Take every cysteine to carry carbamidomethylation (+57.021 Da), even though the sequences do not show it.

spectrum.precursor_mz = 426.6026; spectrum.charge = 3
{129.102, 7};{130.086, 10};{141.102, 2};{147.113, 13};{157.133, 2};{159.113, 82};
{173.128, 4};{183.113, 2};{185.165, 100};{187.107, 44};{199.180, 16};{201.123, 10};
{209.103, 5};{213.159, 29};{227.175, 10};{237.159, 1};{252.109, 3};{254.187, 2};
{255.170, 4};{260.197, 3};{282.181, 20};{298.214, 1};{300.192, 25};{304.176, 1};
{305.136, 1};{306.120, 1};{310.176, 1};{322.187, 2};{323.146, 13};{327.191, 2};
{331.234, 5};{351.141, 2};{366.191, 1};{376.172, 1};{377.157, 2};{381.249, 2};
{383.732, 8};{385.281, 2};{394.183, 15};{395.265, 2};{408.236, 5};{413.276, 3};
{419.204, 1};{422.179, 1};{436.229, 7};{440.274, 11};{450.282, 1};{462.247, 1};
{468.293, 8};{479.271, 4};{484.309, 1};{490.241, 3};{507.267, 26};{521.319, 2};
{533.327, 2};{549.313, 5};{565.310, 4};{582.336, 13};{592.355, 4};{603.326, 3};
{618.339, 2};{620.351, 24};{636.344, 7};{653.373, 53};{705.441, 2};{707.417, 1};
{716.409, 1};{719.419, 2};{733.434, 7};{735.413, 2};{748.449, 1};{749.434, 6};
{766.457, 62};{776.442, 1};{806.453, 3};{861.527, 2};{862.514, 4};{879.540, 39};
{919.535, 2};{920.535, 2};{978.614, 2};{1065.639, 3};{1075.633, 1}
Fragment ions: y1-H2O = 129.102, y1-NH3 = 130.086, y1 = 147.113, int SV-CO = 159.113, int LS-CO = 173.128, int LS-H2O = 183.113, a2 = 185.165, int SV = 187.107, int IL-CO = 199.180, int LS = 201.123, int HA = 209.103, b2 = 213.159, int IL = 227.175, int NH = 252.109, y2 = 260.197, b3-H2O = 282.181, int ILA = 298.214, b3 = 300.192, int HAI = 322.187, int ANH = 323.146, y6++ = 327.191, y3 = 331.234, b4-H2O = 381.249, y7++ = 383.732, int ANHA = 394.183, int LSVI = 413.276, int LANH = 436.229, y8++ = 440.274, y4-H2O = 450.282, y4 = 468.293, y10++ = 533.327, y5-NH3 = 565.310, y5 = 582.336, y6-NH3 = 636.344, y6 = 653.373, y7-NH3 = 749.434, y7 = 766.457, y8-NH3 = 862.514, y8 = 879.540, y9 = 978.614, y10 = 1065.639
Peptide: VLSVILANHAIK
Certainty: almost certain, 99%
Elemental formula: C59H104N16O15 | Termini: one end was not made by the enzyme | Stretches of unproven order: V1-L2

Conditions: Protease: trypsin. The instrument in this experiment was Orbitrap Exploris 480; ions were fragmented by HCD.